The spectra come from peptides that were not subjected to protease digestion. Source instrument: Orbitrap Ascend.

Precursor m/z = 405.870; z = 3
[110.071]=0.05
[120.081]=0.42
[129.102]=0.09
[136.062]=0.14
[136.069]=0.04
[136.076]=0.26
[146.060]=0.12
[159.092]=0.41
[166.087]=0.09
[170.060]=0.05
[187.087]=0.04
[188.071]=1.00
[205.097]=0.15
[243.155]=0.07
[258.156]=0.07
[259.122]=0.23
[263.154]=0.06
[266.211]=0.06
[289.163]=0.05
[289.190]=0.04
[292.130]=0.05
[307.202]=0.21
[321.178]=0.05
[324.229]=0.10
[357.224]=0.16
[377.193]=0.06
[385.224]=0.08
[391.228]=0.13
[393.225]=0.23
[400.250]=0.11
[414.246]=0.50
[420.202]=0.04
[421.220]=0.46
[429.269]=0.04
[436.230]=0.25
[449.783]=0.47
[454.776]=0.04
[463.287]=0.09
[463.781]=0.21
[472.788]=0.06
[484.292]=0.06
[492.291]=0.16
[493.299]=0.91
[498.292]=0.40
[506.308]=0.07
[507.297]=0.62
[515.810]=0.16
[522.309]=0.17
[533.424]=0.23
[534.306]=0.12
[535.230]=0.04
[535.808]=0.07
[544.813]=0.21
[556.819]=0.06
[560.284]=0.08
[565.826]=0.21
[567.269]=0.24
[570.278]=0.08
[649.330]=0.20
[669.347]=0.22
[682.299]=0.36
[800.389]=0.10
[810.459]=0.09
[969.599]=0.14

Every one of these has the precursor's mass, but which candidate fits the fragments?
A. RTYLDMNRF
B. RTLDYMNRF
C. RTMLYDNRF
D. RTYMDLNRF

A, namely RTYLDMNRF.

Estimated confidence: 99%
Annotated peaks: 120.081 -> immonium F; 136.076 -> immonium Y; 166.087 -> y1+; 258.156 -> b2+; 393.225 -> a3+; 421.220 -> b3+; 436.230 -> y3+; 506.308 -> a4+; 534.306 -> b4+; 567.269 -> y4+; 649.330 -> b5+; 682.299 -> y5+